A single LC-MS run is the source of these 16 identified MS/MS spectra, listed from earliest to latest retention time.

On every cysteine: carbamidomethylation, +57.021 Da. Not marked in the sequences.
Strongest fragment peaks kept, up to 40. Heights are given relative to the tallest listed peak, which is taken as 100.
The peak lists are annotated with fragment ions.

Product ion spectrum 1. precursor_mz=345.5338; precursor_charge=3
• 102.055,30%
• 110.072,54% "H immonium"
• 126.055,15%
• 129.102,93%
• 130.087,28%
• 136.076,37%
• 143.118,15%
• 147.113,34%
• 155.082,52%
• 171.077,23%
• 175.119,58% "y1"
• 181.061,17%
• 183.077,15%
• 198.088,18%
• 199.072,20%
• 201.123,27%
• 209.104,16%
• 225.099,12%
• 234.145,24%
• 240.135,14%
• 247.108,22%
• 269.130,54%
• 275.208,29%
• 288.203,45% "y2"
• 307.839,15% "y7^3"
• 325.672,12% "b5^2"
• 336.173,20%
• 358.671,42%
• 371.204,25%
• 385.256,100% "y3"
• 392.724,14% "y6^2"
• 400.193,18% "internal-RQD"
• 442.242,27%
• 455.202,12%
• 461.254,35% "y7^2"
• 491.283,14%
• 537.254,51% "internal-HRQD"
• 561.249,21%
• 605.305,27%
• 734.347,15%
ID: LHRQDPLR, probability 0.99
Chemical formula: C44H75N17O12
Error: +1.4 ppm
Order not shown by the fragments: R3-D5

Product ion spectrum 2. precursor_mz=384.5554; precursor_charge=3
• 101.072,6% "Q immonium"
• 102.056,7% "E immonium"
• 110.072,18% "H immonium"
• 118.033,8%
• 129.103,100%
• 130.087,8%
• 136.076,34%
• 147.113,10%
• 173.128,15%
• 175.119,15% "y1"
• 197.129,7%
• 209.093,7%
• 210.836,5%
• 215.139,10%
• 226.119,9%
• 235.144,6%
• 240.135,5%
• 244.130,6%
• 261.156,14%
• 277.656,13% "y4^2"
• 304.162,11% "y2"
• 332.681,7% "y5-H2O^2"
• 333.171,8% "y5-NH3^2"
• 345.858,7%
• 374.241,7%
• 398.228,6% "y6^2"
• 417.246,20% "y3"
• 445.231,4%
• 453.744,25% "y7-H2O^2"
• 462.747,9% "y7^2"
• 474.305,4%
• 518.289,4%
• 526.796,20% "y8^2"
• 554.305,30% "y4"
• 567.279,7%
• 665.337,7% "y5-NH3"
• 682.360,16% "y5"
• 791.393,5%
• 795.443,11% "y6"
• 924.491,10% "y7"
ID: VKELQHLER, probability 0.99
Chemical formula: C50H86N16O15
Error: -1.3 ppm
Order not shown by the fragments: none

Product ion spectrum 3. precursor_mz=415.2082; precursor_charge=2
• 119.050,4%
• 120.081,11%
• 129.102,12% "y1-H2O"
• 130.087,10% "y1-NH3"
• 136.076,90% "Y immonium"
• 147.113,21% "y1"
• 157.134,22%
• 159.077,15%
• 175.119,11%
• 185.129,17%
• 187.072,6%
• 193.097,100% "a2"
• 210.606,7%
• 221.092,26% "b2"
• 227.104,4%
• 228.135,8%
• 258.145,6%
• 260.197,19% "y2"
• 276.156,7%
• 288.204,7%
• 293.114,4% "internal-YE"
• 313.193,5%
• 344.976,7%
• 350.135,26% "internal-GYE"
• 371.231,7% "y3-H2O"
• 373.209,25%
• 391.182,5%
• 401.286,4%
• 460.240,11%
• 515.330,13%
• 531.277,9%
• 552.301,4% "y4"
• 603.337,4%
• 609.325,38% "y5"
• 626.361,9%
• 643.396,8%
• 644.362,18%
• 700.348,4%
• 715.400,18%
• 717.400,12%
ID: GYGYEIK, probability 0.95
Chemical formula: C39H56N8O12
Error: +0.1 ppm
Order not shown by the fragments: G1-Y2, Y4-E5

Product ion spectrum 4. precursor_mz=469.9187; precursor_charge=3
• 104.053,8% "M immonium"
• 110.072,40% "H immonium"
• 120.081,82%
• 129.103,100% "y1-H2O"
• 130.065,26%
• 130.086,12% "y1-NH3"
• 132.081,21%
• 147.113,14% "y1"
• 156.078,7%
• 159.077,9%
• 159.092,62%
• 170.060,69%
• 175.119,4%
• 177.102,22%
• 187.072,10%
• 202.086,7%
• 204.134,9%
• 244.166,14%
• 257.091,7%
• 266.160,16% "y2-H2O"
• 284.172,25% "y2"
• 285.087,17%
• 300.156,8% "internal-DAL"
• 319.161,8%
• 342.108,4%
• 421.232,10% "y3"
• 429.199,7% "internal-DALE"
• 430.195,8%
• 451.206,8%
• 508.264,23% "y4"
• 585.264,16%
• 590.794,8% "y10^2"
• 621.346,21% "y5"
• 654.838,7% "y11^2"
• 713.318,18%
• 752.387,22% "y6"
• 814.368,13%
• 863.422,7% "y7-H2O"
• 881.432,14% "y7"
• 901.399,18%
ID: VKDALEMLSHHK, probability 0.99
Chemical formula: C61H102N18O18S
Error: +0.2 ppm
Order not shown by the fragments: D3-L5

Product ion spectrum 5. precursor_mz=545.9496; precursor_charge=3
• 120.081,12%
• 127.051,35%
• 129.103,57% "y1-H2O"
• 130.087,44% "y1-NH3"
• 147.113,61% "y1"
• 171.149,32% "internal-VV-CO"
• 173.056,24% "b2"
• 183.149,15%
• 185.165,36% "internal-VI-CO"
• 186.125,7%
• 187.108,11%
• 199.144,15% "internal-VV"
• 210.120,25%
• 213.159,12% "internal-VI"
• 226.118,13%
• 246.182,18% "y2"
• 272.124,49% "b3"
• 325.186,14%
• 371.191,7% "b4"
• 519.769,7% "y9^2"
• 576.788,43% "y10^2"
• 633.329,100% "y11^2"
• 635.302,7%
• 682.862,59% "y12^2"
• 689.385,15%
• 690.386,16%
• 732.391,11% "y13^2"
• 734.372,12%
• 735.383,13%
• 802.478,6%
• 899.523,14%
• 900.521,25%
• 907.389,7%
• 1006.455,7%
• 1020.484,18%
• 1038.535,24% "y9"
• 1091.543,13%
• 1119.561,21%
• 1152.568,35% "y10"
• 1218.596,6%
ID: GDVVINGADRYETVK, probability 0.99
Chemical formula: C70H114N20O25
Error: +0.3 ppm
Order not shown by the fragments: G1-D2, G7-T13
Likely also present: TKEEFVPLEEGKVK, charge 3, m/z 544.97; its peaks: 635.302 is b5 | 689.385 is y6 | 734.372 is b6 | 899.523 is y8

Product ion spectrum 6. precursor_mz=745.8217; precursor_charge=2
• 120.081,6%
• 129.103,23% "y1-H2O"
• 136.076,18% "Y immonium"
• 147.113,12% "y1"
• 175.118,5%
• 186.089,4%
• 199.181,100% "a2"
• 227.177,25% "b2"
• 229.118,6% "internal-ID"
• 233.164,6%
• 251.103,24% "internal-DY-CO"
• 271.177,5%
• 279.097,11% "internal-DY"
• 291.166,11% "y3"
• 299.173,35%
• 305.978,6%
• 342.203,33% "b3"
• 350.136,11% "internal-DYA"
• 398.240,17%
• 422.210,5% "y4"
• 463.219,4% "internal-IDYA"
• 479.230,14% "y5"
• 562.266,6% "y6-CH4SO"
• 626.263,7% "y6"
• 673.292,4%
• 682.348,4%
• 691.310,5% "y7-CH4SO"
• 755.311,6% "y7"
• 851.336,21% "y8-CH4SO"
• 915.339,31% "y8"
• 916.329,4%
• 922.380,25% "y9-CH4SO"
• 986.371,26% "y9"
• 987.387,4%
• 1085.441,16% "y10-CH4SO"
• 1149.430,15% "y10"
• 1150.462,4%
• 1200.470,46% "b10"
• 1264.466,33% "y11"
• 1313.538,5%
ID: IIDYACEM[Oxidation]GMGSK, probability 0.99
Chemical formula: C61H99N15O22S3
Error: +2.5 ppm
Order not shown by the fragments: G11-S12

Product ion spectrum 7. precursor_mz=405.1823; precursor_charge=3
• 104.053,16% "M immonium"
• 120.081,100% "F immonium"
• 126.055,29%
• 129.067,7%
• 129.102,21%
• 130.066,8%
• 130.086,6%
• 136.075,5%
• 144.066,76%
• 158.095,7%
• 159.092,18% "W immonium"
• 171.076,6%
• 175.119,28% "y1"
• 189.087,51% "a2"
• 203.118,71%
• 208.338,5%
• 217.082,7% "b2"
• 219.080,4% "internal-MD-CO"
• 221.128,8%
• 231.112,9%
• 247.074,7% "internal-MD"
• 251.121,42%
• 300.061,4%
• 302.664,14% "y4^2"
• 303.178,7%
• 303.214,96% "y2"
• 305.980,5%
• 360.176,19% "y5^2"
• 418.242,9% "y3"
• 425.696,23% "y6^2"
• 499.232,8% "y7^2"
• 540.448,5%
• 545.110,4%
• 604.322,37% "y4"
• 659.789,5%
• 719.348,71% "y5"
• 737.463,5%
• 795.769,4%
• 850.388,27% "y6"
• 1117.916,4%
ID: DTFMDWDKR, probability 0.99
Chemical formula: C53H76N14O17S
Error: +1.4 ppm
Order not shown by the fragments: D1-T2

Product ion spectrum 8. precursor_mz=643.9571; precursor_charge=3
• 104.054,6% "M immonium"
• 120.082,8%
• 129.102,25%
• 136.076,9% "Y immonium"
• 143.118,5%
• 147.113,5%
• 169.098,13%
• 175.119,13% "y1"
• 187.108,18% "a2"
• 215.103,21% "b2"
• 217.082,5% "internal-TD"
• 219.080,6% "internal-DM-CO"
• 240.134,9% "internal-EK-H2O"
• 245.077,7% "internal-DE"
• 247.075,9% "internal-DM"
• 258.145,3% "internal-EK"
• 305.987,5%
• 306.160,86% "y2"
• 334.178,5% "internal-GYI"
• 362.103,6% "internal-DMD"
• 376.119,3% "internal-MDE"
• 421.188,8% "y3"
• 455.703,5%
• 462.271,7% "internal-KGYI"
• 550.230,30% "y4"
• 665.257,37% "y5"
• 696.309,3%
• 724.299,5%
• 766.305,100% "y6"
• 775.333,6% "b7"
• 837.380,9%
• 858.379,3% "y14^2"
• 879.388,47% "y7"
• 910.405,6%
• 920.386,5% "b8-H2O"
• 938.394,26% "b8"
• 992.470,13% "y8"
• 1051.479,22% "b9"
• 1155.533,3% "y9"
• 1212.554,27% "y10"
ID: VDMDEKGYIITDEDMR, probability 0.99
Chemical formula: C80H128N20O31S2
Error: -0.1 ppm
Order not shown by the fragments: V1-D2, M3-K6

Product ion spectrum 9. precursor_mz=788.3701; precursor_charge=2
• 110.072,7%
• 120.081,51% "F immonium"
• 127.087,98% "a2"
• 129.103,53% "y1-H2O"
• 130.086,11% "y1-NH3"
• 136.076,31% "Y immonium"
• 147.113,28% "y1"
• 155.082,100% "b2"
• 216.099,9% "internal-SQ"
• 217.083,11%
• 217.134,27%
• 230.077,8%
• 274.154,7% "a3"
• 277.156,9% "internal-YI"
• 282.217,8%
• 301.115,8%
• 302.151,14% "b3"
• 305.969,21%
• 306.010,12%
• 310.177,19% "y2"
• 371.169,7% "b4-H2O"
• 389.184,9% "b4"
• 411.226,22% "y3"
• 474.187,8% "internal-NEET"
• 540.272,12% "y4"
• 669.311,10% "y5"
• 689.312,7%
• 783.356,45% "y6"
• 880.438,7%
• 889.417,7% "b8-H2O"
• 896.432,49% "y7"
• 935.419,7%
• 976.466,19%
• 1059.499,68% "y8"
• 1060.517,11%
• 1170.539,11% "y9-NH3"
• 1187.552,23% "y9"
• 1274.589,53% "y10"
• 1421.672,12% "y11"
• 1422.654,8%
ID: GPFSQYINEETYK, probability 0.99
Chemical formula: C72H102N16O24
Error: +0.2 ppm
Order not shown by the fragments: G1-P2

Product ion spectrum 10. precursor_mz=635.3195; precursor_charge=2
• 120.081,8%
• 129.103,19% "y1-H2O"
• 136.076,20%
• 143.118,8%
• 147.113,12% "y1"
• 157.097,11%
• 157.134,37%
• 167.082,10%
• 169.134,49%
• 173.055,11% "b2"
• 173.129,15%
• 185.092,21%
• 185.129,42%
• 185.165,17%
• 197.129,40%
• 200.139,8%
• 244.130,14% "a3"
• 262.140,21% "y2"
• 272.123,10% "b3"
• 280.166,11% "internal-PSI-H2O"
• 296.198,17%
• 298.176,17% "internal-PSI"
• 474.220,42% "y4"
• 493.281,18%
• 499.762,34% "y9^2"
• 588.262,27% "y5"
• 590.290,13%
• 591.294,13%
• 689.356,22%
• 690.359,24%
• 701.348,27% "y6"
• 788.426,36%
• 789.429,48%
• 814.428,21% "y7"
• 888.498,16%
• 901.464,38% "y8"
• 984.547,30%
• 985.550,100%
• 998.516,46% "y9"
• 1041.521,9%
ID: DGVPSIINPDDK, probability 0.99
Chemical formula: C54H88N14O21
Error: -0.3 ppm
Order not shown by the fragments: D1-G2, P9-D10
Likely also present: ALVPVVVEQTGR, charge 2, m/z 634.37; its peaks: 185.129 is b2 | 590.290 is y5 | 689.356 is y6 | 788.426 is y7 | 984.547 is y9

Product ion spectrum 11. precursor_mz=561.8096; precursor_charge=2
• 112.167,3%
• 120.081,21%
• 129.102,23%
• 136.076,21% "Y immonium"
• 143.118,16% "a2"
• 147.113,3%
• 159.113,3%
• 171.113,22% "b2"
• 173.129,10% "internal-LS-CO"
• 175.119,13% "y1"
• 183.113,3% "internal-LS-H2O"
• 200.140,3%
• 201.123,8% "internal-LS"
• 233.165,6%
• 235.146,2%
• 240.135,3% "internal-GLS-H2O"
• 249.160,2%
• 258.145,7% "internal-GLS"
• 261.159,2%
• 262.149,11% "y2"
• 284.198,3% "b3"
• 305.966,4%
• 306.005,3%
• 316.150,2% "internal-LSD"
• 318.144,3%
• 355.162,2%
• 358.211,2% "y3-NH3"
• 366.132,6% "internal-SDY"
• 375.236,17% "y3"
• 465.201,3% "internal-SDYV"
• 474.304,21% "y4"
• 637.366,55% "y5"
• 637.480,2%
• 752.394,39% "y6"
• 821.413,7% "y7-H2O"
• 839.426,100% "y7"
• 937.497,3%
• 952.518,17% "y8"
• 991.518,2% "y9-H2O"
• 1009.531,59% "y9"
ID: LGLSDYVISR, probability 0.99
Chemical formula: C50H83N13O16
Error: -3.0 ppm
Order not shown by the fragments: none

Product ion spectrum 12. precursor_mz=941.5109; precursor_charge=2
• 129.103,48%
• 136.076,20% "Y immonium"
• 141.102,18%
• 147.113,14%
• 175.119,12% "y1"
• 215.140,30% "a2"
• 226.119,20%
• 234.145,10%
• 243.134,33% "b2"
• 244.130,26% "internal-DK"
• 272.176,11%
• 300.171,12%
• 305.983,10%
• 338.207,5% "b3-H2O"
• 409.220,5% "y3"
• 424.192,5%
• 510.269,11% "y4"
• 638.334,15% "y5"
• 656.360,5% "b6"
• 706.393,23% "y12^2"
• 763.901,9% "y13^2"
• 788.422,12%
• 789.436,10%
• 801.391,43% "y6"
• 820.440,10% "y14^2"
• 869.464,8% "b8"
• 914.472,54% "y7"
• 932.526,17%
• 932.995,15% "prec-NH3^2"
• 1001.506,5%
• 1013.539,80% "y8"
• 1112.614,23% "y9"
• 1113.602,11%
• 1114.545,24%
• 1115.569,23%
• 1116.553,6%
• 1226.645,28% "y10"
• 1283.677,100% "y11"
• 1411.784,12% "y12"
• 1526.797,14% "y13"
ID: ELLDKGNVVIYQTSFR, probability 0.99
Chemical formula: C85H136N22O26
Error: +4.1 ppm
Order not shown by the fragments: E1-L2, S14-F15

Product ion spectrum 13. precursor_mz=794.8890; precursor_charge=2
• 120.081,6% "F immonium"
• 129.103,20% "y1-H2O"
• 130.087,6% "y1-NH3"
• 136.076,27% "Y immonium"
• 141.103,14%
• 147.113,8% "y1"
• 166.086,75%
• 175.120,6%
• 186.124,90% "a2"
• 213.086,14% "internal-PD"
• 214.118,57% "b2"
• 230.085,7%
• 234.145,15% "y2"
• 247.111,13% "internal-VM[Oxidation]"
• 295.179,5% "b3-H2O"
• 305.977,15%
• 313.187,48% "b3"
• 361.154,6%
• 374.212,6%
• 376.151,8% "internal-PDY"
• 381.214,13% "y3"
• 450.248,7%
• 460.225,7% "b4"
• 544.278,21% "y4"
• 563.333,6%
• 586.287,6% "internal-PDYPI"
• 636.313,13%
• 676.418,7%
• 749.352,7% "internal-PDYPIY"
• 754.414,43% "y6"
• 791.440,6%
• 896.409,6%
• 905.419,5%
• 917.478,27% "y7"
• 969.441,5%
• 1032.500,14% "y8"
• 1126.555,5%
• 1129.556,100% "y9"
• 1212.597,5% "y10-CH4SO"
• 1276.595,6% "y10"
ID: NVVM[Oxidation]PDYPIYFSK, probability 0.99
Chemical formula: C75H109N15O21S
Error: -0.5 ppm
Order not shown by the fragments: N1-V2, P8-I9

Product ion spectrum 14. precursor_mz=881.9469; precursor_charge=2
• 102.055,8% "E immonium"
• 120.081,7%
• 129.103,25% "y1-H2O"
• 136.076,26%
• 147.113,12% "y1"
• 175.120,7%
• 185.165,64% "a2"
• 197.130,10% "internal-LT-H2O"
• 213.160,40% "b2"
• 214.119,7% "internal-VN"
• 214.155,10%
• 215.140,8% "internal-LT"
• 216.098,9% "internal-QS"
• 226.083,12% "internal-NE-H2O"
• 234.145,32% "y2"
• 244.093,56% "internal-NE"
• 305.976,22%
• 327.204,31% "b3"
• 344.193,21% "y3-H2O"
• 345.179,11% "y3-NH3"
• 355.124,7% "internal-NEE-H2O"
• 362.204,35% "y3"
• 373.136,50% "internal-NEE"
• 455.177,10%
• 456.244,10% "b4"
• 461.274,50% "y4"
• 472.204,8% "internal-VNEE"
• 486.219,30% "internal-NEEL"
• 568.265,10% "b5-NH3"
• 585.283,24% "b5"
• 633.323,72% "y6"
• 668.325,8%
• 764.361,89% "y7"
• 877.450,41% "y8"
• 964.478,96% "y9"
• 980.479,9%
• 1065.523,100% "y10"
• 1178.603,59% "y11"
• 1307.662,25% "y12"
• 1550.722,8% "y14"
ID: IVNEELTSLMGDVQSK, probability 0.99
Chemical formula: C74H127N19O28S
Error: -1.5 ppm
Order not shown by the fragments: I1-V2, G11-D12

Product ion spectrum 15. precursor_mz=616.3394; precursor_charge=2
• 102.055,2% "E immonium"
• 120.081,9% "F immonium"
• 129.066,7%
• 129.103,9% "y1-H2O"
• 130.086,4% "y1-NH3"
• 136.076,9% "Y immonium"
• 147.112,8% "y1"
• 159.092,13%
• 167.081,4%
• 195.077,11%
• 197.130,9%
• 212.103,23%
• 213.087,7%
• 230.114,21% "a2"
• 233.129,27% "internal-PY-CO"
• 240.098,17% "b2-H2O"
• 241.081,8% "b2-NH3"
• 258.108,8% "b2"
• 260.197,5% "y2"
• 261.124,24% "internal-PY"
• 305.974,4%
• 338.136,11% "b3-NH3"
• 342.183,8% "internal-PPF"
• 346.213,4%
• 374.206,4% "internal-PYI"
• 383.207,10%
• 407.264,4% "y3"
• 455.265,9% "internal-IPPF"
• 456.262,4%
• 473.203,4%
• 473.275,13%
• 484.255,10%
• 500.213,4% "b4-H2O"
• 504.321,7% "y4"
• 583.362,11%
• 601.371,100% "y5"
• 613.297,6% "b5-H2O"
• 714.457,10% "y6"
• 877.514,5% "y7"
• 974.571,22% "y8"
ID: QEPYIPPFLK, probability 0.99
Chemical formula: C61H90N12O15
Error: -0.5 ppm
Order not shown by the fragments: Q1-E2

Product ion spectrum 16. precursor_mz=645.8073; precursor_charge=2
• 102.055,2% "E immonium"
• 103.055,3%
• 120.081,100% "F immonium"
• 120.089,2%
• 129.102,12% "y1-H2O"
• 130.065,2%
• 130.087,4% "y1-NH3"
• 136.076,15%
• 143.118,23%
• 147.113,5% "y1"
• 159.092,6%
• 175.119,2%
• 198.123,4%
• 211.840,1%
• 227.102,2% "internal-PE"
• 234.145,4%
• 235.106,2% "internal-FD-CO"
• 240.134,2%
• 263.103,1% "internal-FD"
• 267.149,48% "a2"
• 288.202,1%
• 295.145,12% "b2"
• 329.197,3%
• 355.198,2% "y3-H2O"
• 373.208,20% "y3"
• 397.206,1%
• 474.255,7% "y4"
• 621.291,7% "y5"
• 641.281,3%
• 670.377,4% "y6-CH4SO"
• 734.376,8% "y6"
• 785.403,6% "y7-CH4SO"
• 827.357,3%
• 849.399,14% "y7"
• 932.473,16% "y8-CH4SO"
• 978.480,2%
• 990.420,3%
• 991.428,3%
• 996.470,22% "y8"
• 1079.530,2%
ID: FFFDIM[Oxidation]TPEK, probability 0.99
Chemical formula: C62H87N11O17S
Error: -0.1 ppm
Order not shown by the fragments: P8-E9

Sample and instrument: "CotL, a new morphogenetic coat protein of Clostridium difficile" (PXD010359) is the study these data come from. The sample comes from Clostridioides difficile 630. Sample conditions: strain: 630; material: spores; extract: total spore proteins, urea 8 M. The digestion used trypsin. Run on Q Exactive HF, fragmented with HCD.